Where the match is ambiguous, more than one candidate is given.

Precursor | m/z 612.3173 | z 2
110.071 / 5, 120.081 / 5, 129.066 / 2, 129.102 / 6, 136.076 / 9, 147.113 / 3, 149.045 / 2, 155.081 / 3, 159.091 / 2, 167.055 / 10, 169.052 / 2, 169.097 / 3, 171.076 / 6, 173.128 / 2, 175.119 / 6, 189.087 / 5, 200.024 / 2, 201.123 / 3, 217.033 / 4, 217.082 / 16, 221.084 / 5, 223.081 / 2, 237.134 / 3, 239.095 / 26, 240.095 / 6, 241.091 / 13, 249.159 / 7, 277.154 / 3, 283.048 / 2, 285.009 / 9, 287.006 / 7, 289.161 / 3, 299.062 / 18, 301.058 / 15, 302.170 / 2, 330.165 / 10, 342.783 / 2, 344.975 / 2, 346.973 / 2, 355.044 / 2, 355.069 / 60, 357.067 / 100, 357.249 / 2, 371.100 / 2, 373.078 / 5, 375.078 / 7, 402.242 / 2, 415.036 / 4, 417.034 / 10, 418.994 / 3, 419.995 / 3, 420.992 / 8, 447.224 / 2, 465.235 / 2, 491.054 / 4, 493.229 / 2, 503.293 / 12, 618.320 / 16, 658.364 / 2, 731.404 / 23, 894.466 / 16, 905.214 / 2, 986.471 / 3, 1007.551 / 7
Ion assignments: y1 at 175.119; y2 at 289.161; y3 at 402.242; y4 at 503.293; y5 at 618.320; y6 at 731.404; y7 at 894.466; y8 at 1007.551; b2 at 217.082; b3 at 330.165; b4 at 493.229; a2 at 189.087; a3 at 302.170; a4 at 465.235; Imm-Y at 136.076
Match: TDLYLDTINR
Confidence: 99%
Modifications: none
Calculated mass: 1222.6194 Da
Error: +0.6 ppm
Intensity explained: 25%
Protein match: Spindle pole body protein (A0A0F7SHW3)
Protein's organism: Phaffia rhodozyma
Measured neutral mass: 1222.620 Da

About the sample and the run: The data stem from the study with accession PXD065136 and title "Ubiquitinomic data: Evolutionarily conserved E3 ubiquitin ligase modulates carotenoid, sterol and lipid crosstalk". Material from Phaffia rhodozyma was analysed. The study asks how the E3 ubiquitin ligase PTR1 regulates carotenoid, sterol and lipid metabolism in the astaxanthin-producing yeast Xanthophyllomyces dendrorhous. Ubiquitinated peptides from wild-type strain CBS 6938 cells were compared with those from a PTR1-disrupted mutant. Experimental condition: strain: CBS 6938; genotype: wild type; material: cells; time: 12 h culture; extract: K-ε-GG ubiquitin remnant peptide enrichment. enzyme=trypsin. Acquisition: HCD on Q Exactive HF-X.